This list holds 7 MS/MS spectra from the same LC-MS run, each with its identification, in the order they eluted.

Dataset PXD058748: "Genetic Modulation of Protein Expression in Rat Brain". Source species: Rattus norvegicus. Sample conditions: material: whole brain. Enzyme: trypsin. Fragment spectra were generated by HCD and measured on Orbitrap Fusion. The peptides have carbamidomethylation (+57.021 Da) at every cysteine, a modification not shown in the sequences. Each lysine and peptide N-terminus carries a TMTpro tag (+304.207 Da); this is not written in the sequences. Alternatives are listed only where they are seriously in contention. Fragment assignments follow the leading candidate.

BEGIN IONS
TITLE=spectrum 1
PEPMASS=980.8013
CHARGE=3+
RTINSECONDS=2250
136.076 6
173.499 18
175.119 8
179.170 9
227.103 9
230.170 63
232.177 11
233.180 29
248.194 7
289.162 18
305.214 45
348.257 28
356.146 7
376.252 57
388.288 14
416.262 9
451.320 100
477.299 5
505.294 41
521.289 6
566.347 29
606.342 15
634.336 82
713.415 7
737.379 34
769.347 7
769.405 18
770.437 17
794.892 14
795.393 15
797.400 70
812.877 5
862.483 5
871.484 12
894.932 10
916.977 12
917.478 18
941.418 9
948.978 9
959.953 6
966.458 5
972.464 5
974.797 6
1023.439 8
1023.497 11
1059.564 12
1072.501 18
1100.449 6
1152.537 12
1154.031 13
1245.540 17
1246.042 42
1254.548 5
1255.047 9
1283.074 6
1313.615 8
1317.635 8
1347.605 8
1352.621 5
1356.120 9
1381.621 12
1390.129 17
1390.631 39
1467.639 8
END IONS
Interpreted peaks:
136.076 imm Y
227.103 int PE
305.214 intact tag
348.257 a(1)
356.146 int PEE
376.252 b(1)
451.320 y(1)
477.299 a(2)
505.294 b(2)
566.347 y(2)
606.342 a(3)
634.336 b(3)
713.415 y(3)
737.379 y(10)^2
769.405 a(4)
770.437 y(4)
794.892 y(11)^2
795.393 y(11)^2 M+1
797.400 b(4)
871.484 y(5)
894.932 y(13)^2
941.418 b(13)^2
974.797 precursor-H2O^3
1023.497 b(6)
1059.564 y(7)
1072.501 y(16)^2
1152.537 b(7)
1154.031 y(17)^2
1245.540 b(19)^2
1246.042 b(19)^2 M+1
1283.074 y(19)^2
1352.621 b(9)
1467.639 b(10)
Plausible peptides:
  AEEYPEEAEDREESTTGFDK (prob. 99%)
Mods: only the fixed ones
Chemical formula: C113[13C]14H192N26[15N]4O49
Protein: Thyroid hormone receptor-associated protein 3 (Thrap3, Q5M7V8)
Species: Rattus norvegicus

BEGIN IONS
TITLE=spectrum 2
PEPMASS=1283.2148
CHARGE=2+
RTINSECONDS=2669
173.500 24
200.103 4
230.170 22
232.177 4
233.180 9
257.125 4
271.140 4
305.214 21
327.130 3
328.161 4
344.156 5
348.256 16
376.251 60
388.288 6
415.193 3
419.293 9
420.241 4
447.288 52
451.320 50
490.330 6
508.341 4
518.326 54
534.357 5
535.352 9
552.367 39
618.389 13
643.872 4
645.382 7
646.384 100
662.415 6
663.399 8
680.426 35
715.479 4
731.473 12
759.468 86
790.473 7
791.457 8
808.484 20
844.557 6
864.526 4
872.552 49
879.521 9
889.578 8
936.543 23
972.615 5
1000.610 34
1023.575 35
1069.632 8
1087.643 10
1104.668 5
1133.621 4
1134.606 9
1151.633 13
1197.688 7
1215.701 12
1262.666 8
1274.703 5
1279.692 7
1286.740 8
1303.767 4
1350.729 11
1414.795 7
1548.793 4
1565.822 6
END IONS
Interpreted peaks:
200.103 int AQ
257.125 int QQ
271.140 int AAQ
305.214 intact tag
328.161 int QAQ
344.156 int QSQ
348.256 a(1)
376.251 b(1)
415.193 int QSQA
419.293 a(2)
447.288 b(2)
451.320 y(1)
490.330 a(3)
518.326 b(3)
534.357 y(2)-H2O
552.367 y(2)
618.389 a(4)
646.384 b(4)
662.415 y(3)-H2O
663.399 y(3)-NH3
680.426 y(3)
731.473 a(5)
759.468 b(5)
790.473 y(4)-H2O
791.457 y(4)-NH3
808.484 y(4)
844.557 a(6)
872.552 b(6)
879.521 y(5)
936.543 y(6)
972.615 a(7)
1000.610 b(7)
1023.575 y(7)
1069.632 b(8)-H2O
1087.643 b(8)
1133.621 y(8)-H2O
1134.606 y(8)-NH3
1151.633 y(8)
1197.688 b(9)-H2O
1215.701 b(9)
1262.666 y(9)-NH3
1274.703 precursor-NH3^2
1279.692 y(9)
1286.740 b(10)
1350.729 y(10)
1414.795 b(11)
1548.793 y(12)-NH3
1565.822 y(12)
Plausible peptides:
  AAAQLLQSQAQQSGAQQTK (prob. 99%)
Mods: only the fixed ones
Chemical formula: C96[13C]14H187N29[15N]4O36
Protein: Septin-11 (Septin11, B3GNI6)
Species: Rattus norvegicus

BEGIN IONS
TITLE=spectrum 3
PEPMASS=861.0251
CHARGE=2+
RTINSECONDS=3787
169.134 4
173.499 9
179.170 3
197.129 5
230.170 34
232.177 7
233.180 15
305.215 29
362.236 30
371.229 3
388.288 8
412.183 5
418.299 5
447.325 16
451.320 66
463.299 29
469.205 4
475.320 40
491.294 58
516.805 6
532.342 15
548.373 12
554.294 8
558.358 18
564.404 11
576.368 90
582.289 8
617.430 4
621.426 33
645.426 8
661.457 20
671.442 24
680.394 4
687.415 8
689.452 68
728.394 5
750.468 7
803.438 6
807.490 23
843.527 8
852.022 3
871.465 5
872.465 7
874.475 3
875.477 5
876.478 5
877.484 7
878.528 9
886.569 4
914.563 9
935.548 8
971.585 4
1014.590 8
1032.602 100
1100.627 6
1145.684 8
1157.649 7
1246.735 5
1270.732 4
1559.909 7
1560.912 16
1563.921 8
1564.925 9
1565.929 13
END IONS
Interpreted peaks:
305.215 intact tag
362.236 b(1)
412.183 int PGAGE
447.325 a(2)
451.320 y(1)
469.205 int PGAGEG
475.320 b(2)
516.805 y(8)^2
548.373 a(3)
558.358 b(3)-H2O
564.404 y(2)
576.368 b(3)
621.426 y(3)
661.457 a(4)
671.442 b(4)-H2O
689.452 b(4)
750.468 y(4)
807.490 y(5)
843.527 b(6)
852.022 precursor-H2O^2
878.528 y(6)
886.569 a(7)
914.563 b(7)
935.548 y(7)
971.585 b(8)
1014.590 y(8)-H2O
1032.602 y(8)
1100.627 b(9)
1145.684 y(9)
1157.649 b(10)
1246.735 y(10)
1270.732 b(11)
Plausible peptides:
  GLTLPGAGEGIK (prob. 99%)
Mods: only the fixed ones
Chemical formula: C65[13C]14H135N15[15N]4O22
Protein: Sodium- and chloride-dependent taurine transporter (Slc6a6, P31643)
Species: Rattus norvegicus

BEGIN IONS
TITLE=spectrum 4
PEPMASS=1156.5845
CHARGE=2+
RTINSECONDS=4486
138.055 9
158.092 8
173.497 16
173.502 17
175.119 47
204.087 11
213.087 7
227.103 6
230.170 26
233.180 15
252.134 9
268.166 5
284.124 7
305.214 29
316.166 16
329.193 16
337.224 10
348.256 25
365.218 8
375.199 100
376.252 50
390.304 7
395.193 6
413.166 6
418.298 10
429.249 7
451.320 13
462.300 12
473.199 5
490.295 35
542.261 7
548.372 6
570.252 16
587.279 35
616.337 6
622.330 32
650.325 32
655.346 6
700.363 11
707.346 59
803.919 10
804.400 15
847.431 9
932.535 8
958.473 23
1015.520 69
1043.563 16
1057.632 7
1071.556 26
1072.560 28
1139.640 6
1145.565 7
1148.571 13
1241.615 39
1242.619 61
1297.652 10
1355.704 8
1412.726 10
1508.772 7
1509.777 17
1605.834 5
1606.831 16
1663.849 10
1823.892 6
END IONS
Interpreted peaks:
158.092 y(1)-NH3
175.119 y(1)
213.087 int PD
227.103 int PE
252.134 int GPP
268.166 int PGL
284.124 int PDA
305.214 intact tag
316.166 int PAF
348.256 a(1)
365.218 int PPGL
375.199 y(3)
376.252 b(1)
395.193 int PEPA
413.166 int PDAE
429.249 int PAFL
462.300 a(2)
473.199 y(4)-NH3
490.295 b(2)
542.261 int PEPAF
570.252 y(5)-NH3
587.279 y(5)
622.330 a(3)
650.325 b(3)
655.346 int PEPAFL
700.363 y(6)
707.346 b(4)
804.400 b(5)
847.431 y(7)
958.473 b(7)
1015.520 y(9)
1043.563 a(8)
1071.556 b(8)
1072.560 b(8) M+1
1241.615 y(11)
1297.652 b(10)
1508.772 y(14)
1605.834 y(15)
Plausible peptides:
  ANCGPPGLPEPAFLPDAER (prob. 99%)
Mods: only the fixed ones
Chemical formula: C96[13C]7H159N25[15N]2O31S
Protein: Centrosomal protein 170B (Cep170b, D4A1G8)
Species: Rattus norvegicus

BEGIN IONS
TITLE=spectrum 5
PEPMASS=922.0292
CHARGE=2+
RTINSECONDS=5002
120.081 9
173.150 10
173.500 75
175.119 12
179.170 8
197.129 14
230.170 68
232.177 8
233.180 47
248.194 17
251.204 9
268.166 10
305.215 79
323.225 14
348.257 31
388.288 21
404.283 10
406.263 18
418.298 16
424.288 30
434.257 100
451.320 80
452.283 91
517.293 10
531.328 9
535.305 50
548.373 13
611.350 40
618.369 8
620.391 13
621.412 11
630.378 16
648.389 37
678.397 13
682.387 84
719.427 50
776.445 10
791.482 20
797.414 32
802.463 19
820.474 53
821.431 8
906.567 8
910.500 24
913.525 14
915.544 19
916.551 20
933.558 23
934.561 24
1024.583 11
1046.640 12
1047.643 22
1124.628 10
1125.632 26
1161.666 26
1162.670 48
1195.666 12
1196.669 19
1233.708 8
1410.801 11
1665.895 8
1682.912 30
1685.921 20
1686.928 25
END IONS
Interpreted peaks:
305.215 intact tag
406.263 a(1)
434.257 b(1)
451.320 y(1)
517.293 b(2)-H2O
535.305 b(2)
611.350 y(2)
620.391 a(3)
630.378 b(3)-H2O
648.389 b(3)
682.387 y(3)
719.427 b(4)
797.414 y(4)
802.463 b(5)-H2O
820.474 b(5)
910.500 y(5)
915.544 b(6)-H2O
916.551 b(6)-H2O M+1
933.558 b(6)
934.561 b(6) M+1
1046.640 b(7)
1124.628 y(7)
1161.666 b(8)
1195.666 y(8)
Plausible peptides:
  ETLATLLDACK (prob. 99%)
Mods: only the fixed ones
Chemical formula: C68[13C]14H141N15[15N]4O25S
Protein: Ankyrin repeat domain-containing protein 34A (Ankrd34a, Q5BJT1)
Species: Rattus norvegicus

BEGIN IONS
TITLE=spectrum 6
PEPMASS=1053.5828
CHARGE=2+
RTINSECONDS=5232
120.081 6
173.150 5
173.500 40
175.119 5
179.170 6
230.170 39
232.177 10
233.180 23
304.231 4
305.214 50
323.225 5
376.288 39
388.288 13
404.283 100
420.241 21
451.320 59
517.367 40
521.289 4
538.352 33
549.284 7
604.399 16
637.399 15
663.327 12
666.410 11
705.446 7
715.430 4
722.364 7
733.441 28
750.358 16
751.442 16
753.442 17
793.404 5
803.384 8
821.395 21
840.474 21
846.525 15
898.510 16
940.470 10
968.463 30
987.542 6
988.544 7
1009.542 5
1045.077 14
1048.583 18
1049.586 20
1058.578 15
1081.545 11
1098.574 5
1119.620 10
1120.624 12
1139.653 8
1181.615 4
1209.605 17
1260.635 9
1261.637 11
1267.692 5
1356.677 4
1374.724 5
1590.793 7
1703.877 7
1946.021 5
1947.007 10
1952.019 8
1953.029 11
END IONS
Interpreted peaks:
120.081 imm F
305.214 intact tag
376.288 a(1)
404.283 b(1)
451.320 y(1)
517.367 b(2)
538.352 y(2)
604.399 b(3)
666.410 y(3)
705.446 a(4)
715.430 b(4)-H2O
733.441 b(4)
753.442 y(4)
840.474 y(5)
846.525 b(5)
987.542 y(6)
988.544 y(6) M+1
1045.077 precursor-NH3^2
1048.583 b(7)
1049.586 b(7) M+1
1058.578 y(7)
1119.620 b(8)
1120.624 b(8) M+1
1260.635 y(9)
1261.637 y(9) M+1
Plausible peptides:
  VISELSDAFSSQSK (prob. 99%)
Mods: only the fixed ones
Chemical formula: C80[13C]14H154N18[15N]4O31
Protein: Sorbin and SH3 domain containing 1 (Sorbs1, A0ABK0LDC1)
Species: Rattus norvegicus

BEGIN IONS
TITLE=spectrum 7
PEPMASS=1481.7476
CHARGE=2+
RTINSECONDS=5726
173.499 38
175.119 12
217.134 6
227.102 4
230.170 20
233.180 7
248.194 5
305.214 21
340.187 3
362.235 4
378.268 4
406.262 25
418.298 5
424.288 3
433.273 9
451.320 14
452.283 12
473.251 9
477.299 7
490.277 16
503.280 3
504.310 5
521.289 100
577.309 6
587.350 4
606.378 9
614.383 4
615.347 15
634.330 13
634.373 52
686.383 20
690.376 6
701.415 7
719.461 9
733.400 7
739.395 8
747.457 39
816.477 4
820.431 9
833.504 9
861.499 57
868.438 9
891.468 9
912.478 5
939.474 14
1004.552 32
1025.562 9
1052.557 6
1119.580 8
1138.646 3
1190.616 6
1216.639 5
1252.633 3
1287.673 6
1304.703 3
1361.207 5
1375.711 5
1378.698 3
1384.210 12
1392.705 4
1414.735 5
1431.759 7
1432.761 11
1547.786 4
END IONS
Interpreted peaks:
175.119 y(1)
227.102 int PE
305.214 intact tag
378.268 a(1)
406.262 b(1)
473.251 y(4)-NH3
490.277 y(4)
503.280 b(2)-H2O
521.289 b(2)
577.309 y(5)
606.378 a(3)
634.330 y(6)
634.373 b(3)
719.461 a(4)
733.400 y(7)
747.457 b(4)
820.431 y(8)
833.504 a(5)
861.499 b(5)
891.468 y(9)
1004.552 y(10)
1119.580 y(11)
1190.616 y(12)
1216.639 b(8)
1287.673 b(9)
1414.735 y(14)-NH3
1431.759 y(14)
1432.761 y(14) M+1
Plausible peptides:
  TDLLNPEEAEDQLADIASVGSPFAR (prob. 99%)
Mods: only the fixed ones
Chemical formula: C122[13C]7H205N31[15N]2O46
Protein: Voltage-dependent P/Q-type calcium channel subunit alpha-1A (Cacna1a, P54282)
Species: Rattus norvegicus